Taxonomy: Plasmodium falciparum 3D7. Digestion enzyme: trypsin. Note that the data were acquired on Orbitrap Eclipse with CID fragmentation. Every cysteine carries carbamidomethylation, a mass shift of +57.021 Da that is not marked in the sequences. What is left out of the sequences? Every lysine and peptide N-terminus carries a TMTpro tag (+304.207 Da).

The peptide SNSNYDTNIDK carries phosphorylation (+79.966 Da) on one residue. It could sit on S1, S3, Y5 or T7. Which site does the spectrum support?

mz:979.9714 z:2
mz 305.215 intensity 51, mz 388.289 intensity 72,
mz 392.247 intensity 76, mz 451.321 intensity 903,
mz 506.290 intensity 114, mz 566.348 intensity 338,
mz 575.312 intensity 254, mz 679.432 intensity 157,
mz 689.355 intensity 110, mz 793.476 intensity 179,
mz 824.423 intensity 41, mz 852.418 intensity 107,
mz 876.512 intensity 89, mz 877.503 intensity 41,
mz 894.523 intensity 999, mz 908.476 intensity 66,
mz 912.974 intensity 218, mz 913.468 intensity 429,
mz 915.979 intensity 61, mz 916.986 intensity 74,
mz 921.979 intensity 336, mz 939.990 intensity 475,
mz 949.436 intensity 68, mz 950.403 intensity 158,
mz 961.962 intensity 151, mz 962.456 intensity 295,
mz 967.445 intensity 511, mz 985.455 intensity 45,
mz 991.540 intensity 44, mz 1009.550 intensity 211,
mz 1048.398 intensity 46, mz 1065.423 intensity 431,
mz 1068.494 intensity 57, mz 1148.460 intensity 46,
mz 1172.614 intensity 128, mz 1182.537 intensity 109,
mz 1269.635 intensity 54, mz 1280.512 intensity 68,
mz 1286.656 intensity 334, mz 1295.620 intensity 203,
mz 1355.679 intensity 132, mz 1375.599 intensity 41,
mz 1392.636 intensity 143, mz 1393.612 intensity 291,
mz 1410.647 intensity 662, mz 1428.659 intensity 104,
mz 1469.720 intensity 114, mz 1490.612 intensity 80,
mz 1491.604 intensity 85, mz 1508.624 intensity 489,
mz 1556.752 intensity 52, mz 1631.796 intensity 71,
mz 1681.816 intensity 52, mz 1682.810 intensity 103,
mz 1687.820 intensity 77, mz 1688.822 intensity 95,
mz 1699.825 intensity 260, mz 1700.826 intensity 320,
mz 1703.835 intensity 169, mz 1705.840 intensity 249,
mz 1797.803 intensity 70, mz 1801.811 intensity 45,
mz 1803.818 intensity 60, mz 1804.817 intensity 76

Take b1 at 392.247 and b2 at 506.290: this evidence fits S3 and not S1. It is S3, and not Y5, that fits y7 at 1172.614 and y8 at 1286.656. Take y5 at 894.523, b6 at 1065.423 and y8 at 1286.656: this evidence fits S3 and not T7. Site assignment: S3 (SNS[+79.9663]NYDTNIDK).

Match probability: 99%
Peak assignments:
tag ion 305.215
b1 392.247
y1 451.321
b2 506.290
y2 566.348
b3-98 575.312
y3 679.432
b4-98 689.355
y4 793.476
b5-98 852.418
y5-18 876.512
y5-17 877.503
y5 894.523
b5 950.403
b6-98 967.445
y6-18 991.540
y6 1009.550
b6-17 1048.398
b6 1065.423
b7-98 1068.494
b7-18 1148.460
y7 1172.614
b8-98 1182.537
y8-17 1269.635
b8 1280.512
y8 1286.656
b9-98 1295.620
y9-98 1355.679
b9-18 1375.599
b10-98 1410.647
y10-98 1469.720
b10-18 1490.612
b10-17 1491.604
b10 1508.624